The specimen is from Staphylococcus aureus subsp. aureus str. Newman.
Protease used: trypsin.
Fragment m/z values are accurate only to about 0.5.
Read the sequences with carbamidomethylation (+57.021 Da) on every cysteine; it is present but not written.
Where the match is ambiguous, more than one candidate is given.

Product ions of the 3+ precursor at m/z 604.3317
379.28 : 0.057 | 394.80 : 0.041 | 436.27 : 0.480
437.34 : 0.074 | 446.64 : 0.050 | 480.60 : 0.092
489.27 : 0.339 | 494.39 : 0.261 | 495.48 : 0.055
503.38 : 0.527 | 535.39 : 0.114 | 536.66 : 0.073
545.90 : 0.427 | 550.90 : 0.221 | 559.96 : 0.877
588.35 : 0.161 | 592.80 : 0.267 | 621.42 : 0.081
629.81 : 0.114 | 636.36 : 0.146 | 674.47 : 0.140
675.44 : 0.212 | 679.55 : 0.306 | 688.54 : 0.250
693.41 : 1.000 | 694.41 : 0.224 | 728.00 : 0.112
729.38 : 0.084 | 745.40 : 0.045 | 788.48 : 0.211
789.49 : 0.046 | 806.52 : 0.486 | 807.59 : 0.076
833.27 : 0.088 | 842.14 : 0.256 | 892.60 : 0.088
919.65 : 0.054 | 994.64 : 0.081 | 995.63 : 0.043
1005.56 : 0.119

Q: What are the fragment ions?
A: 379.28 is y3, 436.27 is y4, 535.39 is y5, 636.36 is y6, 693.41 is y7, 919.65 is y9, 592.80 is y11^2, 842.14 is y16^2, 729.38 is b7, 892.60 is b8, 446.64 is b8^2, 1005.56 is b9, 503.38 is b9^2, 559.96 is b10^2, 588.35 is b11^2, 688.54 is b13^2, 745.40 is b15^2, 675.44 is y7-18, 788.48 is y8-18, 394.80 is y8-18^2, 494.39 is b9-18^2, 550.90 is b10-18^2, 679.55 is b13-18^2, 806.52 is y8 or y15^2, 437.34 is y4 13C, 694.41 is y7 13C

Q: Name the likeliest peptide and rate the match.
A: KAANKDTYILGTVGGFR
Chance of being right: 99%
Could also be: -

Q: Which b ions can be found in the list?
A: b7, b8, b9, b10, b11, b13 and b15.

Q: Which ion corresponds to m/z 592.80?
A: The m/z 592.80 peak is y11^2, meaning the last 11 residues (TYILGTVGGFR), charge 2+.

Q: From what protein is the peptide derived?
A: 5-methyltetrahydrofolate-homocysteine methyltransferase (metH, A0A0H3KAS5), residues 92 to 108.

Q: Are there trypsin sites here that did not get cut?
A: Yes: after K1 and K5 (2 in all).